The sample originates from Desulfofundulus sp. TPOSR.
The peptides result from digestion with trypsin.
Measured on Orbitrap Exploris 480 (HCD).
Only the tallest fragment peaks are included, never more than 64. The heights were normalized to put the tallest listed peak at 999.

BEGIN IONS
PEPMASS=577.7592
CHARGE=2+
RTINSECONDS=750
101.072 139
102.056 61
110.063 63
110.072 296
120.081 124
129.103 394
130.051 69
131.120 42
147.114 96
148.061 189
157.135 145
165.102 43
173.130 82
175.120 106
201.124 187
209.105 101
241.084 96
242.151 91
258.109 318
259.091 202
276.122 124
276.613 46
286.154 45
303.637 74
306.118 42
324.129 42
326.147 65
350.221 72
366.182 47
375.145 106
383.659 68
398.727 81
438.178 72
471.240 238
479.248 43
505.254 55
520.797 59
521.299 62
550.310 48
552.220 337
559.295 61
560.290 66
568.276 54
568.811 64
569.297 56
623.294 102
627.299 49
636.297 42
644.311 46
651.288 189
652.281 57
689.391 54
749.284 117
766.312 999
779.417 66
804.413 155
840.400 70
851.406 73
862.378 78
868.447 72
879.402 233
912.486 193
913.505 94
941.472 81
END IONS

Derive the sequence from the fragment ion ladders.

The precursor has m/z 577.7592 and charge 2+, which gives a neutral mass of 1153.504 Da.

The b-ion series, read from the N-terminus, with a start of 1.007 (one proton):
b2 209.105: +208.098 = maybe A + H; order not shown
b3 324.129: +115.024 = D
b4 438.178: +114.049 = N
b5 552.220: +114.042 = N
b6 651.288: +99.068 = V
b7 766.312: +115.024 = D
b8 879.402: +113.090 = L/I
Taking water and the last b ion from MH+ leaves 257.10 = maybe A + W, or E + Q; order not shown

Reading, N- to C-terminus: [gap 208.098]DNNVDL[gap 257.10] (unresolved stretches are given as masses). L stands for leucine or isoleucine, which have the same mass.

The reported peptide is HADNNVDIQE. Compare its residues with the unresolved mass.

208.098 = HA (calculated 208.096)
257.10 = QE (calculated 257.101)
The whole peptide comes to 1153.500 Da, against 1153.504 measured.

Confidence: secure, 99%
Marked peaks: 766.312 [b7], 552.220 [b5], 258.109 [y2-H2O], 110.072 [imm. H], 879.402 [b8], 259.091 [y2-NH3], 148.061 [y1], 651.288 [b6], 101.072 [imm. Q], 276.122 [y2], 749.284 [b7-NH3], 375.145 [b7-NH3++], 623.294 [a6], 209.105 [b2], 242.151 [int IQ], 862.378 [b8-NH3], 851.406 [a8], 438.178 [b4], 130.051 [y1-H2O], 383.659 [b7++], 326.147 [b6++], 102.056 [imm. E], 276.613 [b5++], 306.118 [b3-H2O], 324.129 [b3]